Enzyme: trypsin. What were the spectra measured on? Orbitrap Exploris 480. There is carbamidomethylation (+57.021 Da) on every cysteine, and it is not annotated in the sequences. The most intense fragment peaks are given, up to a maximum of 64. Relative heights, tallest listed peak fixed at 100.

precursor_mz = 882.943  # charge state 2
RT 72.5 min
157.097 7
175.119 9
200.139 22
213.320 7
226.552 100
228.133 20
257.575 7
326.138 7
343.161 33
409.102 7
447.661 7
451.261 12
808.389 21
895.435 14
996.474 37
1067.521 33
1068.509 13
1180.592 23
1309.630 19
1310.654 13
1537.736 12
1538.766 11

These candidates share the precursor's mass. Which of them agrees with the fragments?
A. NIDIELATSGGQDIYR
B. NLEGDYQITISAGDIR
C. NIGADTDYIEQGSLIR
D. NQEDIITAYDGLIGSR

A, NIDIELATSGGQDIYR.

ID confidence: near certain, 99%
Explained peaks: 175.119 [y(1)], 451.261 [y(3)], 808.389 [y(7)], 895.435 [y(8)], 996.474 [y(9)], 1067.521 [y(10)], 1180.592 [y(11)], 1309.630 [y(12)], 1537.736 [y(14)], 228.133 [b(2)], 343.161 [b(3)], 326.138 [b(3)-NH3], 200.139 [a(2)]